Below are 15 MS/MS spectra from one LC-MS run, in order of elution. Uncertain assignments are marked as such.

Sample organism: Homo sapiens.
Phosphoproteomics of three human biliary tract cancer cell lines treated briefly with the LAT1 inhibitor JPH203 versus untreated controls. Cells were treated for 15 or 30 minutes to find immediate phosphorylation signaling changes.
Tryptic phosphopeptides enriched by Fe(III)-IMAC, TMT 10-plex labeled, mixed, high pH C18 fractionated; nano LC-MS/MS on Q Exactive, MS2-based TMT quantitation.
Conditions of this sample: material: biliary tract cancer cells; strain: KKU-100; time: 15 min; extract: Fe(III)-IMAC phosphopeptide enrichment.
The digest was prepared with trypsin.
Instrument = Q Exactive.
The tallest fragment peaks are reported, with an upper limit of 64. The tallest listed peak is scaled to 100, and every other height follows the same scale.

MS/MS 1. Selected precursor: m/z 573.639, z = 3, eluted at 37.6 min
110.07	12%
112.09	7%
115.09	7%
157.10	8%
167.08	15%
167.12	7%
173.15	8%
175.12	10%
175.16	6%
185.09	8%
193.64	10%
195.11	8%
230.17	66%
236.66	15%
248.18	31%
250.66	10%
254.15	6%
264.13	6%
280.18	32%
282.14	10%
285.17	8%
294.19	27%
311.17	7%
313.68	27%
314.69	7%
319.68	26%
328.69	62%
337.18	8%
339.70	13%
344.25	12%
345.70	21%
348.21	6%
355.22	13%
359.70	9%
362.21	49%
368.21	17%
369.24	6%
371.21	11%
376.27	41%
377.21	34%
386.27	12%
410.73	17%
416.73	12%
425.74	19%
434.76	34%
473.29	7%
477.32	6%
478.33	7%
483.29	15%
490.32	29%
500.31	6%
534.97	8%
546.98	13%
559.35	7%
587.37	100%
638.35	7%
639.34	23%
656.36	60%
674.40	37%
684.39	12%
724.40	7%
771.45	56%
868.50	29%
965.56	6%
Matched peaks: 376.27 y1; 490.32 y2; 587.37 y3; 294.19 y3++; 674.40 y4; 771.45 y5; 868.50 y6; 434.76 y6++; 965.56 y7; 483.29 y7++; 386.27 b1; 193.64 b1++; 500.31 b2; 250.66 b2++; 473.29 y2-NH3; 285.17 b3-H3PO4++; 656.36 b4-H3PO4; 328.69 b4-H3PO4++; 377.21 b5-H3PO4++; 425.74 b6-H3PO4++; 157.10 internal SP-CO; 167.08 internal SP-H2O; 167.12 internal PP-CO; 185.09 internal SP; 195.11 internal PP; 264.13 internal SPP-H2O; 282.14 internal SPP; 112.09 immonium R-NH3; 230.17 tag ion
ID: [+229.1629]-RNS[+79.9663]SPPPSPNK[+229.1629]
How sure: low
Also possible: [+229.1629]-RNSS[+79.9663]PPPSPNK[+229.1629] (low)
Neutral mass: 1717.895 Da

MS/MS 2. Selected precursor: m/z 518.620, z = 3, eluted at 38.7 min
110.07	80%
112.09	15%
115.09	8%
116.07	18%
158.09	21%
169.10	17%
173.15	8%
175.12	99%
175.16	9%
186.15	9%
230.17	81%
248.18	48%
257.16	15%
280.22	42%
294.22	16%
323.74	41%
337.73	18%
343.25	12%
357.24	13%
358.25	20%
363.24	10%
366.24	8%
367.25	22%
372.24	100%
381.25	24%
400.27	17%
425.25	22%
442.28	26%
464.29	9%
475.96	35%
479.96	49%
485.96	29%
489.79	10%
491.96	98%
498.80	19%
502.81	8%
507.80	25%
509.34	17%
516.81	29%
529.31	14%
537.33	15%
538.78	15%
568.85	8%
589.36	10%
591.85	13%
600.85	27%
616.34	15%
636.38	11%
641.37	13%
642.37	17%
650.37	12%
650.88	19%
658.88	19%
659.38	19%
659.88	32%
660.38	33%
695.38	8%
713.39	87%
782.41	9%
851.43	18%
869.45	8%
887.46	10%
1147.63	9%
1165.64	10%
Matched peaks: 175.12 y1; 442.28 y4; 529.31 y5; 616.34 y6; 713.39 y7; 294.22 b1++; 337.73 b2++; 158.09 y1-NH3; 257.16 y2-NH3; 425.25 y4-NH3; 695.38 y7-H2O; 782.41 y8-H3PO4; 869.45 y9-H3PO4; 372.24 b3-H3PO4++; 464.29 b5-H3PO4++; 507.80 b6-H3PO4++; 591.85 b8-H3PO4++; 485.96 parent-H3PO4+++; 112.09 immonium R-NH3; 230.17 tag ion
ID: [+229.1629]-K[+229.1629]SS[+79.9663]PSSPAVR
How sure: high
Bond coverage: 7 of 9; Neutral mass: 1552.838 Da; Order taken from the database: P7-V9

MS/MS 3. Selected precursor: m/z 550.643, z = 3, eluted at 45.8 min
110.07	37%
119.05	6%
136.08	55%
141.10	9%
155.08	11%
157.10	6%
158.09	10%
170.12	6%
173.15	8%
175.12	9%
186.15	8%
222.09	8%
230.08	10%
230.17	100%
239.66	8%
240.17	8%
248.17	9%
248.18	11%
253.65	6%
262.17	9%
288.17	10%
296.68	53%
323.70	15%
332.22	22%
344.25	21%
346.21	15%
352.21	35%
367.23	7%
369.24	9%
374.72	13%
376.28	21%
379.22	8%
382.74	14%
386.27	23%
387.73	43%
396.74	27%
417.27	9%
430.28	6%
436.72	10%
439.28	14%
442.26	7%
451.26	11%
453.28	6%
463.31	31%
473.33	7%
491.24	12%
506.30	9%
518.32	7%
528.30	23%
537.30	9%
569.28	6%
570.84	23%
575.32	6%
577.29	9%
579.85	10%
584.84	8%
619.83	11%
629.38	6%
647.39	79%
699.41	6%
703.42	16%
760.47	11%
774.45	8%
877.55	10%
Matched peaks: 376.28 y1; 463.31 y2; 647.39 y4; 760.47 y5; 386.27 b1; 262.17 b2++; 629.38 y4-H2O; 506.30 b2-NH3; 253.65 b2-NH3++; 296.68 b3-H3PO4++; 346.21 b4-H3PO4++; 396.74 b5-H3PO4++; 436.72 b5-H2O++; 453.28 b6-H3PO4++; 110.07 immonium H; 230.17 tag ion
ID: [+229.1629]-RHS[+79.9663]VTLPSSK[+229.1629]
How sure: high
Bond coverage: 6 of 9; Neutral mass: 1648.907 Da; Order taken from the database: S3-T5, P7-S8

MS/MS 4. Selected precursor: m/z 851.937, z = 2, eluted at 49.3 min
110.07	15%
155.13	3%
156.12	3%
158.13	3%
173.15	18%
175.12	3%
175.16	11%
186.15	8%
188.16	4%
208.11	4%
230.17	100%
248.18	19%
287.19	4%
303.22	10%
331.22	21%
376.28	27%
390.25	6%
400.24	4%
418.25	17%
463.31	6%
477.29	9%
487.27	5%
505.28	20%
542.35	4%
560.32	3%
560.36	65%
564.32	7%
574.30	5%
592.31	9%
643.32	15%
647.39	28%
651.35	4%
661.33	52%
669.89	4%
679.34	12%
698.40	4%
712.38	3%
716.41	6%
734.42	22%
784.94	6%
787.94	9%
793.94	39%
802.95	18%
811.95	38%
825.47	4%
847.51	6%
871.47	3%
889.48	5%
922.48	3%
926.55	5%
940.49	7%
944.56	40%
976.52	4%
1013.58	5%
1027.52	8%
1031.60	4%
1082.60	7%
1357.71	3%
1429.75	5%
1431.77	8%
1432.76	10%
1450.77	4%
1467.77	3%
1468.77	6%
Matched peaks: 376.28 y1; 463.31 y2; 560.36 y3; 647.39 y4; 734.42 y5; 847.51 y6; 944.56 y7; 331.22 b1; 418.25 b2; 505.28 b3; 592.31 b4; 542.35 y3-H2O; 716.41 y5-H2O; 926.55 y7-H2O; 1013.58 y8-H3PO4; 400.24 b2-H2O; 487.27 b3-H2O; 574.30 b4-H2O; 661.33 b5-H3PO4; 871.47 b7-H3PO4; 303.22 a1; 390.25 a2; 477.29 a3; 564.32 a4; 802.95 parent-H3PO4++; 230.17 tag ion
ID: [+229.1629]-TSSSS[+79.9663]PLSSPSK[+229.1629]
How sure: fairly high
Bond coverage: 11 of 11; Neutral mass: 1701.859 Da; Order taken from the database: none

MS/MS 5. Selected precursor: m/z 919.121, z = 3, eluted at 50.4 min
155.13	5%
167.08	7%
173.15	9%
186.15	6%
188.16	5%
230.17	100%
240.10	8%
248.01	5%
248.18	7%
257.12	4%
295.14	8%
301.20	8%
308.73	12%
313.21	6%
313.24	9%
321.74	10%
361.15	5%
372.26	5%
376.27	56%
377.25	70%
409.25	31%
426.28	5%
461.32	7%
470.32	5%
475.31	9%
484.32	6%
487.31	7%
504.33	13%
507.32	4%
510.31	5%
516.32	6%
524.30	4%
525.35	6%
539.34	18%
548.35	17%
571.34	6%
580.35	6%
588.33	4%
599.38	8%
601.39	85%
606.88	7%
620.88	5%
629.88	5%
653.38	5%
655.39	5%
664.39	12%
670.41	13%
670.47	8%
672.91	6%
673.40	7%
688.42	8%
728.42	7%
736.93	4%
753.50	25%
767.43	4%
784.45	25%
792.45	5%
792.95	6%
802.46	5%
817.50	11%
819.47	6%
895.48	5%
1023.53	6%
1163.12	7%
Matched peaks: 376.27 y1; 504.33 y2; 601.39 y3; 301.20 y3++; 487.31 y2-NH3; 670.41 y4-H3PO4; 784.45 y5-H3PO4; 670.47 b2-CH4SO; 817.50 b3-H3PO4; 409.25 b3-H3PO4++; 507.32 b5-H3PO4++; 571.34 b6-H3PO4++; 230.17 tag ion
ID: [+229.1629]-M[+15.9949]K[+229.1629]T[+79.9663]PVQYSQQQNS[+79.9663]PQK[+229.1629]
How sure: low
Also possible: [+229.1629]-M[+15.9949]K[+229.1629]T[+79.9663]PVQYS[+79.9663]QQQNSPQK[+229.1629] (very low); [+229.1629]-M[+15.9949]K[+229.1629]T[+79.9663]PVQY[+79.9663]SQQQNSPQK[+229.1629] (very low)
Neutral mass: 2754.341 Da

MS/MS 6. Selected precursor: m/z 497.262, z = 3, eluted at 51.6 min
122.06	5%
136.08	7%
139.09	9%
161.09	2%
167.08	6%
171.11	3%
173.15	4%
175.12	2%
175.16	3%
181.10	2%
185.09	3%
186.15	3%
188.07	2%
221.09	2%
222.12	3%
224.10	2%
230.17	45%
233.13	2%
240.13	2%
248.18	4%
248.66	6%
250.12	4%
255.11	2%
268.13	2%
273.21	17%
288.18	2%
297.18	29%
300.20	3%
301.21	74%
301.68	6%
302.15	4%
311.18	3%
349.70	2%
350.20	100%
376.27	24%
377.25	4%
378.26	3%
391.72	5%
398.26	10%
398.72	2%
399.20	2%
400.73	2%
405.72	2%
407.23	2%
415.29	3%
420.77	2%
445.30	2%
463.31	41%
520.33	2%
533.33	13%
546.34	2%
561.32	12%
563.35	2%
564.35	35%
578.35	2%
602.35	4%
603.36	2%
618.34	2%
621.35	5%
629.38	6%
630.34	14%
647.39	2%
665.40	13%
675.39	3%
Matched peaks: 376.27 y1; 463.31 y2; 564.35 y3; 665.40 y4; 301.21 b1; 398.26 b2; 561.32 b3; 445.30 y2-H2O; 546.34 y3-H2O; 647.39 y4-H2O; 630.34 b4-H3PO4; 273.21 a1; 533.33 a3; 136.08 immonium Y; 230.17 tag ion
ID: [+229.1629]-APYS[+79.9663]PTTSK[+229.1629]
How sure: high
Bond coverage: 7 of 8; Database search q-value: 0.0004; Neutral mass: 1488.764 Da; Order taken from the database: S4-P5

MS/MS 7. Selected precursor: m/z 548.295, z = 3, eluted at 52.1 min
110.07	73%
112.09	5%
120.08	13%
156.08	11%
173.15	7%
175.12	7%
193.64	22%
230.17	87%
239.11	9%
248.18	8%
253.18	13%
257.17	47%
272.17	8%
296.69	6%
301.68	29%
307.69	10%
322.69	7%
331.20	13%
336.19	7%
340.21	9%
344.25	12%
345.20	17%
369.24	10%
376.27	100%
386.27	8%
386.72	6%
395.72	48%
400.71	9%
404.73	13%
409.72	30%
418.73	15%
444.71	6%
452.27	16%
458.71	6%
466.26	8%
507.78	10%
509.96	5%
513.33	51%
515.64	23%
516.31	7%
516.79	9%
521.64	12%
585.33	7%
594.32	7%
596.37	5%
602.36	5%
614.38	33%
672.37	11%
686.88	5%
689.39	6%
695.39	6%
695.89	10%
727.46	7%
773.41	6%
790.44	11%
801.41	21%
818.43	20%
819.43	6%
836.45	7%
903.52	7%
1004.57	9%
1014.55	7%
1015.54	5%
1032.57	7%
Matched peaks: 376.27 y1; 513.33 y2; 257.17 y2++; 614.38 y3; 307.69 y3++; 727.46 y4; 386.27 b1; 193.64 b1++; 458.71 b5++; 596.37 y3-H2O; 516.31 b2-NH3; 602.36 b3-H3PO4; 301.68 b3-H3PO4++; 689.39 b4-H3PO4; 345.20 b4-H3PO4++; 818.43 b5-H3PO4; 409.72 b5-H3PO4++; 466.26 b6-H3PO4++; 1032.57 b7-H3PO4; 516.79 b7-H3PO4++; 515.64 parent-H3PO4+++; 239.11 internal TH; 110.07 immonium H; 112.09 immonium R-NH3; 120.08 immonium F; 230.17 tag ion
ID: [+229.1629]-RFS[+79.9663]SEITHK[+229.1629]
How sure: fairly high
Bond coverage: 5 of 8; Neutral mass: 1641.863 Da; Order taken from the database: F2-E5

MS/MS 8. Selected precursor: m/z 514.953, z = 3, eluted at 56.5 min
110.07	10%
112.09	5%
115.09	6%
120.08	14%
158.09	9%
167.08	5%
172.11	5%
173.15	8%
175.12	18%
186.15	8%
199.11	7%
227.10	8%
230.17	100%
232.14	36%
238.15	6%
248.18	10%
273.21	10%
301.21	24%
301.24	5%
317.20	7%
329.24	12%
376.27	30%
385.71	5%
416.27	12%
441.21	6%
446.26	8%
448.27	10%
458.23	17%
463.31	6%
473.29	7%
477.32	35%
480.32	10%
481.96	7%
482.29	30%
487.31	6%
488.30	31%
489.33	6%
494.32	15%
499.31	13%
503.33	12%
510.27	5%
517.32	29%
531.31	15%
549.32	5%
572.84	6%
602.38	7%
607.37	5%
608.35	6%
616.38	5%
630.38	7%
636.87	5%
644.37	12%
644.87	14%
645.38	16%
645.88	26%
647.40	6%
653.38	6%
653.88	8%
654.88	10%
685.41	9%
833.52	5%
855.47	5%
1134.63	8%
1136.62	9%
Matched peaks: 175.12 y1; 232.14 y2; 458.23 y4; 301.21 b1; 448.27 b2; 158.09 y1-NH3; 441.21 y4-NH3; 499.31 y7-H3PO4++; 572.84 y8-H3PO4++; 531.31 b3-H3PO4; 630.38 b4-H3PO4; 494.32 b5-H3PO4++; 607.37 b7-H3PO4++; 273.21 a1; 482.29 parent-H3PO4+++; 112.09 immonium R-NH3; 120.08 immonium F; 230.17 tag ion
ID: [+229.1629]-AFT[+79.9663]VK[+229.1629]PEGR
How sure: high
Bond coverage: 5 of 8; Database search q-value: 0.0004; Neutral mass: 1541.837 Da; Order taken from the database: T3-K5, P6-E7

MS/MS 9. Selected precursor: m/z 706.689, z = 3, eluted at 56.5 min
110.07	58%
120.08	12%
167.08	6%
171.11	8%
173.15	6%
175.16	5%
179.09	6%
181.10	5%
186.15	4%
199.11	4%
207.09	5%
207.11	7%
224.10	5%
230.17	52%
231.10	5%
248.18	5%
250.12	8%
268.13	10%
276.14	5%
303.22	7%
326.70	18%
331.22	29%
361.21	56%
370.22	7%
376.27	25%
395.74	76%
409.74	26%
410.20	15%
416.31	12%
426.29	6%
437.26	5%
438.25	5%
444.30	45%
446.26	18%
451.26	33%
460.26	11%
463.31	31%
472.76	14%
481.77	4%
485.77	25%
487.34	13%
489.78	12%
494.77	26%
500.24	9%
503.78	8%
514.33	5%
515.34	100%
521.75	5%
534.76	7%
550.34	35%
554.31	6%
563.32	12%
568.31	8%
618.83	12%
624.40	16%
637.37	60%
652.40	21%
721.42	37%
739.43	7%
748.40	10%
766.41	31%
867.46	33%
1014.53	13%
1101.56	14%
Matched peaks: 376.27 y1; 463.31 y2; 550.34 y3; 637.37 y4; 766.41 y5; 867.46 y6; 1014.53 y7; 1101.56 y8; 331.22 b1; 444.30 b2; 515.34 b3; 652.40 b4; 326.70 b4++; 410.20 b5++; 748.40 y5-H2O; 426.29 b2-H2O; 721.42 b5-H3PO4; 361.21 b5-H3PO4++; 409.74 b6-H3PO4++; 460.26 b7-H3PO4++; 500.24 b7-H2O++; 503.78 b8-H3PO4++; 303.22 a1; 416.31 a2; 487.34 a3; 624.40 a4; 171.11 internal PT-CO; 181.10 internal PT-H2O; 199.11 internal PT; 231.10 internal TE; 110.07 immonium H; 120.08 immonium F; 230.17 tag ion
ID: [+229.1629]-TIAHS[+79.9663]PTSFTESSSK[+229.1629]
How sure: high
Bond coverage: 13 of 14; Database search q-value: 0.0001; Neutral mass: 2117.045 Da; Order taken from the database: P6-T7

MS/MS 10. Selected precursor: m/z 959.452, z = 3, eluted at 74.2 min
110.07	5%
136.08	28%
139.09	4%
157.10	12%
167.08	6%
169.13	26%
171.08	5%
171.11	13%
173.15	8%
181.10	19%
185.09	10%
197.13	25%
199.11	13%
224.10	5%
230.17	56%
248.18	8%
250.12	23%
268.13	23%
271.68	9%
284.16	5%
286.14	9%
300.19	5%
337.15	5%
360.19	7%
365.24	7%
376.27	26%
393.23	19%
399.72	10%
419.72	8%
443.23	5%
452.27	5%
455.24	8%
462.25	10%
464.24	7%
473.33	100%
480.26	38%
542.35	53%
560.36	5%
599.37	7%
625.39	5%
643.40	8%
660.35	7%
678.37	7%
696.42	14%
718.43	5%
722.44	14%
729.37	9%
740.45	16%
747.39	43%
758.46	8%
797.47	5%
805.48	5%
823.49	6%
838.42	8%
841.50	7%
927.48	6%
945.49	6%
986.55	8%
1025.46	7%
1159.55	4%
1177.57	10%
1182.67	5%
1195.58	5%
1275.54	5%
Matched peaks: 376.27 y1; 473.33 y2; 838.42 y5; 419.72 y5++; 393.23 b1; 480.26 b2; 678.37 b4; 542.35 y3-H3PO4; 271.68 y3-H3PO4++; 643.40 y4-H3PO4; 740.45 y5-H3PO4; 841.50 y6-H3PO4; 462.25 b2-H2O; 660.35 b4-H2O; 747.39 b5-H3PO4; 945.49 b7-H3PO4; 1025.46 b7-H2O; 1195.58 b9-H3PO4; 1275.54 b9-H2O; 365.24 a1; 452.27 a2; 157.10 internal SP-CO; 167.08 internal SP-H2O; 169.13 internal PV-CO; 171.11 internal PT-CO; 181.10 internal PT-H2O; 185.09 internal SP; 197.13 internal PV; 199.11 internal PT; 268.13 internal SPT-H2O; 284.16 internal SPV; 286.14 internal SPT; 360.19 internal PVY; 136.08 immonium Y; 230.17 tag ion
ID: [+229.1629]-YSPTS[+79.9663]PTYSPTSPVYTPTS[+79.9663]PK[+229.1629]
How sure: fairly high
Also possible: [+229.1629]-YSPTS[+79.9663]PTYSPTSPVYTPT[+79.9663]SPK[+229.1629] (very low)
Bond coverage: 6 of 20; Neutral mass: 2875.334 Da; Order taken from the database: P3-T4, S5-T16, P17-S19

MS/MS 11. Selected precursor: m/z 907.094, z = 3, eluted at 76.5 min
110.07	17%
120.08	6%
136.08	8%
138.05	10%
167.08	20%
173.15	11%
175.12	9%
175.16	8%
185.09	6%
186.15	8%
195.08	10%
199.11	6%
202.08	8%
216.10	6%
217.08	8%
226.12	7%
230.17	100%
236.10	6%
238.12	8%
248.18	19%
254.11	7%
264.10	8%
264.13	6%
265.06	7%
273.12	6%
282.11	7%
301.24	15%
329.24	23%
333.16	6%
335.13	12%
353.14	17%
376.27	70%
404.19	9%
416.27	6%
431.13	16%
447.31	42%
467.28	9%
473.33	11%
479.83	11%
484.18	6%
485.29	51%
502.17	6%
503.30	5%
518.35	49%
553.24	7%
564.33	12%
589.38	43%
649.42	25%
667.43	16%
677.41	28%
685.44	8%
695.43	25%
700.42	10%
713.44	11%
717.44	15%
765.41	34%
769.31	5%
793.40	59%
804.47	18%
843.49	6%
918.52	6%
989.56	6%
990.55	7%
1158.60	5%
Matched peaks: 376.27 y1; 447.31 y2; 518.35 y3; 589.38 y4; 717.44 y5; 804.47 y6; 918.52 y7; 989.56 y8; 329.24 b1; 416.27 b2; 793.40 b5; 700.42 y5-NH3; 1158.60 y10-NH3; 485.29 b3-H3PO4; 695.43 b5-H3PO4; 301.24 a1; 765.41 a5; 167.08 internal PS-H2O; 185.09 internal PS; 202.08 internal NS; 216.10 internal SQ; 217.08 internal TD; 265.06 internal S[+79.9663]P; 273.12 internal ANS; 230.17 tag ion; 990.55 y8 isotope
ID: [+229.1629]-VSS[+79.9663]PLPS[+79.9663]PSAMTDAANSQAAAK[+229.1629]
How sure: medium
Also possible: [+229.1629]-VSS[+79.9663]PLPSPS[+79.9663]AMTDAANSQAAAK[+229.1629] (very low)
Neutral mass: 2718.260 Da

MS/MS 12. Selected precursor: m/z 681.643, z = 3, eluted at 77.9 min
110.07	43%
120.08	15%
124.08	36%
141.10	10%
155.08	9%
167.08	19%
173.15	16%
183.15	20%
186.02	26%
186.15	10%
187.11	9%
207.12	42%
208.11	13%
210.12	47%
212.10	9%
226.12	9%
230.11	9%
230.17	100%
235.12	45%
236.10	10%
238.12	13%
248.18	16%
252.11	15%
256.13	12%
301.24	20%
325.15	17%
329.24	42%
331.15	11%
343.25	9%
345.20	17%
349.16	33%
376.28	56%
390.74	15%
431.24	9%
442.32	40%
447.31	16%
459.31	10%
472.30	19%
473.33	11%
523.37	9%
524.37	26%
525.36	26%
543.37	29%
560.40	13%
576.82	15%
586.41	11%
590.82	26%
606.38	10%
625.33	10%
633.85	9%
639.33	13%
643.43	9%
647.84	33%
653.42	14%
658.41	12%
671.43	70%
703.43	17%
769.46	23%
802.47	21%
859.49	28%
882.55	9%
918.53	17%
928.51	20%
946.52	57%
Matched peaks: 329.24 b1; 442.32 b2; 543.37 b3; 671.43 b4; 802.47 b5; 859.49 b6; 946.52 b7; 590.82 b9++; 647.84 b10++; 187.11 y2-H2O; 525.36 b3-H2O; 653.42 b4-H2O; 928.51 b7-H2O; 301.24 a1; 643.43 a4; 918.53 a7; 349.16 internal PHN; 110.07 immonium H; 230.17 tag ion
ID: [+229.1629]-VLTQMGSPHNPIS[+79.9663]S[+79.9663]VS
How sure: medium
Also possible: [+229.1629]-VLTQMGSPHNPIS[+79.9663]SVS[+79.9663] (very low); [+229.1629]-VLTQMGSPHNPISS[+79.9663]VS[+79.9663] (very low)
Neutral mass: 2041.907 Da

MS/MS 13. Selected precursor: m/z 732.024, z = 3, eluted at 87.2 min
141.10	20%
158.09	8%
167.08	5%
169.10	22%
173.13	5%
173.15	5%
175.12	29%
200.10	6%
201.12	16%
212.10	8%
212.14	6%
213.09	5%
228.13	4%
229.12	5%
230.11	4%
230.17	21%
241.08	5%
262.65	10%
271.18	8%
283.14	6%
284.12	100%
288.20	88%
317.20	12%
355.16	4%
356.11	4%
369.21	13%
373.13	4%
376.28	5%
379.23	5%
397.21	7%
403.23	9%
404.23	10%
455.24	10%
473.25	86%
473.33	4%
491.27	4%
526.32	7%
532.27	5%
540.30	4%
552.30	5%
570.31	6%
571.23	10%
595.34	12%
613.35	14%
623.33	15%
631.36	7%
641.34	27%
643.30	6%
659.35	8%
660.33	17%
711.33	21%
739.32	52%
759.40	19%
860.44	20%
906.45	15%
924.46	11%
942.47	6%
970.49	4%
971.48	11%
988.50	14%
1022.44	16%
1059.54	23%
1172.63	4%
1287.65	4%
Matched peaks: 175.12 y1; 288.20 y2; 403.23 y3; 532.27 y4; 660.33 y5; 759.40 y6; 860.44 y7; 988.50 y8; 1059.54 y9; 1172.63 y10; 1287.65 y11; 317.20 b1; 404.23 b2; 571.23 b3; 739.32 b5; 1022.44 b8; 158.09 y1-NH3; 271.18 y2-NH3; 643.30 y5-NH3; 970.49 y8-H2O; 971.48 y8-NH3; 473.25 b3-H3PO4; 570.31 b4-H3PO4; 641.34 b5-H3PO4; 924.46 b8-H3PO4; 711.33 a5; 141.10 internal PA-CO; 169.10 internal PA; 173.13 internal TV-CO; 200.10 internal AQ; 201.12 internal TV; 212.10 internal QT-H2O; 228.13 internal VQ; 229.12 internal DI; 230.11 internal QT; 284.12 internal PAD; 355.16 internal APAD; 373.13 internal QED; 397.21 internal PADI; 230.17 tag ion
ID: [+229.1629]-SSS[+79.9663]PAPADIAQTVQEDLR
How sure: high
Bond coverage: 15 of 17; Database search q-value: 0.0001; Neutral mass: 2193.050 Da; Order taken from the database: P4-A5, P6-A7

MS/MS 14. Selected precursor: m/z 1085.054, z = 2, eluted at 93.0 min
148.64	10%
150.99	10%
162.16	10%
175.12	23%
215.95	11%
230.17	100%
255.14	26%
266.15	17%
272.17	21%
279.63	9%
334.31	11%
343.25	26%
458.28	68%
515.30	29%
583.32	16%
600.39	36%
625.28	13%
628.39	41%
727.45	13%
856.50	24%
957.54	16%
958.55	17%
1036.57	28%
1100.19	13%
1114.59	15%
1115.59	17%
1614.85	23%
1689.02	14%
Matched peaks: 175.12 y1; 272.17 y2; 343.25 b1; 458.28 b2; 515.30 b3; 628.39 b4; 727.45 b5; 856.50 b6; 957.54 b7; 255.14 y2-NH3; 583.32 y5-H3PO4; 1114.59 y10-H3PO4; 600.39 a4; 230.17 tag ion; 958.55 b7 isotope; 1115.59 y10-H3PO4 isotope
ID: [+229.1629]-LDGLVETPTGYIES[+79.9663]LPR
How sure: medium
Also possible: [+229.1629]-LDGLVETPT[+79.9663]GYIESLPR (very low)
Neutral mass: 2168.093 Da

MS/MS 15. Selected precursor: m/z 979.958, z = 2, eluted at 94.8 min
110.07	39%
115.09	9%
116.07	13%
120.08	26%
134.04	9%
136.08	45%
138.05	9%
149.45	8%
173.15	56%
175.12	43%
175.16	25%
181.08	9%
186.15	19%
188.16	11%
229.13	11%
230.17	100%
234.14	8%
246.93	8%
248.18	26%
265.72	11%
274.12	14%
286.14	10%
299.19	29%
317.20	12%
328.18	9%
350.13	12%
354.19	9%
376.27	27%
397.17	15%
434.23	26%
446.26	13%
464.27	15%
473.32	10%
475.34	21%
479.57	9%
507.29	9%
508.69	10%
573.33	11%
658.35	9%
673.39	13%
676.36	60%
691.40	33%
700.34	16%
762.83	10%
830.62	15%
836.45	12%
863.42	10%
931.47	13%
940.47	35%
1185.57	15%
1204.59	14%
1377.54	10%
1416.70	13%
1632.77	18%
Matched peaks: 175.12 y1; 434.23 y4; 676.36 y6; 397.17 b1; 229.13 y2-NH3; 658.35 y6-H2O; 446.26 b2-H3PO4; 673.39 b4-H3PO4; 836.45 b5-H3PO4; 1185.57 b8-H3PO4; 350.13 internal YAD; 120.08 immonium F; 136.08 immonium Y; 230.17 tag ion
ID: [+229.1629]-S[+79.9663]FLNYYADLETSAR
How sure: high
Bond coverage: 4 of 13; Neutral mass: 1957.901 Da; Order taken from the database: F2-D8, L9-E10, T11-A13